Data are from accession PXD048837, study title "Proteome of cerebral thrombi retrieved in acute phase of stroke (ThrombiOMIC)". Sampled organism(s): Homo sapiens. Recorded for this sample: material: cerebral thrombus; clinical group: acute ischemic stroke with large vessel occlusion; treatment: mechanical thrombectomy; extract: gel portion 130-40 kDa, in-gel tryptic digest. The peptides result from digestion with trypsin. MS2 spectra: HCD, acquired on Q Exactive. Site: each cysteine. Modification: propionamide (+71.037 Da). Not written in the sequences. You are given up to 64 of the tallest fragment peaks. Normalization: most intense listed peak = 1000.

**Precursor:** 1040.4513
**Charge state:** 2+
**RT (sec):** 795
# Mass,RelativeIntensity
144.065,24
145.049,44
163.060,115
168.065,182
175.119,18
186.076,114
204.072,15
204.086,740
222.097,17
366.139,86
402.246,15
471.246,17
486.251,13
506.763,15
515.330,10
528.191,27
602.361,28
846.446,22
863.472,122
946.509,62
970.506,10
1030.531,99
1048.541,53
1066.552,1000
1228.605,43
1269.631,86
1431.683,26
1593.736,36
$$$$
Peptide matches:
  N[Glycan:HexNAc2Hex5]FSIQVR, probable, 90%
PTMs: an N-glycan of composition HexNAc2Hex5 on N1
Elemental formula: C84H138N14O46
Calculated monoisotopic mass: 2078.8890 Da
Error: -0.4 ppm
Backbone bonds with an ion: 4 of 6
Observed mass: 2078.888 Da
Peak annotations: 1066.552 (Y1), 204.086 (HexNAc), 168.065 (HexNAc-2H2O), 863.472 (Y0), 186.076 (HexNAc-H2O), 366.139 (HexHexNAc), 1269.631 (Y2), 1593.736 (Y4), 602.361 (y5), 528.191 (Hex2HexNAc), 1431.683 (Y3), 144.065 (HexNAc fragment), 175.119 (y1), 402.246 (y3), 515.330 (y4)